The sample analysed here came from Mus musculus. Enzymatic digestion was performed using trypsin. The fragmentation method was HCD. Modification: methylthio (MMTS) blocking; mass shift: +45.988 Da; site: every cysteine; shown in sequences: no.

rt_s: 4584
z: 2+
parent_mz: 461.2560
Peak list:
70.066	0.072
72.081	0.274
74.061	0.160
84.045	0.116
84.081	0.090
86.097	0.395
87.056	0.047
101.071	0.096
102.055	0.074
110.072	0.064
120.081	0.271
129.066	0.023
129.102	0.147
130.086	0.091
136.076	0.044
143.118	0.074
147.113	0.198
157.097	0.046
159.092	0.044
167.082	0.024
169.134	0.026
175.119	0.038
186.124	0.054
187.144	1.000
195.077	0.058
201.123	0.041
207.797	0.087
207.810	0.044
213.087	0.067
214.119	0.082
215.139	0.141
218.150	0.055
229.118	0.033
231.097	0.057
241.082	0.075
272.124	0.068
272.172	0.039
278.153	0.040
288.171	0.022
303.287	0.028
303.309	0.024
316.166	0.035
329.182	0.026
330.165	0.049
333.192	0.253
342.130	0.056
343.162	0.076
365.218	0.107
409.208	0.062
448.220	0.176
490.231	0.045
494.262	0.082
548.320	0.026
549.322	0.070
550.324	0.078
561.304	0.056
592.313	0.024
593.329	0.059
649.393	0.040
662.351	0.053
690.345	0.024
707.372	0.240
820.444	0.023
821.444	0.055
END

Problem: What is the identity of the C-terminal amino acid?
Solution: Lysine, symbol K.

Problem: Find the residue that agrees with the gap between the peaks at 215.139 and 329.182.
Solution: The two peaks differ by 114.043; this matches asparagine (N), residue mass 114.043.

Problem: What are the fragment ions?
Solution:
y1 +K	147.113
y2 +A	218.150
y3 +F	365.218
y4 +E	494.262
y5 +V	593.329
y6 +N	707.372
b2 +TI	215.139
b3 +N	329.182
y1-H2O	129.102
y1-NH3	130.086
y2-NH3	201.123
y6-NH3	690.345
a1	74.061
a2	187.144
int NV-CO	186.124
int NV	214.119
int VE	229.118
int NVE	343.162
int NVEF	490.231
immonium V	72.081
immonium E-H2O	84.045
immonium K-NH3	84.081
immonium L/I	86.097
immonium N	87.056
immonium E	102.055
immonium F	120.081

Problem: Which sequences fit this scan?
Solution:
1. TINVEFAK (99%)